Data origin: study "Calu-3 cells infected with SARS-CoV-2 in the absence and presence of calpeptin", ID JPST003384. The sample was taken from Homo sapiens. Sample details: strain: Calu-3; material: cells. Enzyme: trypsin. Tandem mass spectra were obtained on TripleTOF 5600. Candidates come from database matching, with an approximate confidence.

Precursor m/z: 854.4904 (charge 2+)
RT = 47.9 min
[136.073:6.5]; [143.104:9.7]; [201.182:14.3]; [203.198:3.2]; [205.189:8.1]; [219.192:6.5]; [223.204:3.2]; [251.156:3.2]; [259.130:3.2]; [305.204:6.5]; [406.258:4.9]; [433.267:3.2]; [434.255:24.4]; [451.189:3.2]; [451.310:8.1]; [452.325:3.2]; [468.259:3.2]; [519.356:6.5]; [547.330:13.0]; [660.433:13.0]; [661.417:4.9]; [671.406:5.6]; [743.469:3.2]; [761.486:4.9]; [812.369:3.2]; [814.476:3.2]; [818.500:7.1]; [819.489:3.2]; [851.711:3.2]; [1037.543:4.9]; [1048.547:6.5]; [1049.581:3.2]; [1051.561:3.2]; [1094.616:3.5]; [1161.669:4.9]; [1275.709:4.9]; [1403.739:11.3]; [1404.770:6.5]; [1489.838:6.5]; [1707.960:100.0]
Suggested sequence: (+304.21)-ELLTEFGYK(+304.21)
Probability correct: 0.99
Chemical formula: C66[13C]14H126N16[15N]2O22; Theoretical neutral mass: 1706.9704 Da; Precursor mass error: -2.5 ppm; Matched intensity: 29%; Backbone bonds with an ion: 7 of 8; Organism: Homo sapiens; Order not shown by the fragments: E5-F6
Peak labels:
* 136.073 = immonium Y
* 406.258 = a1+
* 434.255 = b1+
* 451.310 = y1+
* 547.330 = b2+
* 660.433 = b3+
* 671.406 = y3+
* 743.469 = b4-H2O+
* 761.486 = b4+
* 1048.547 = y6+
* 1094.616 = b7+
* 1161.669 = y7+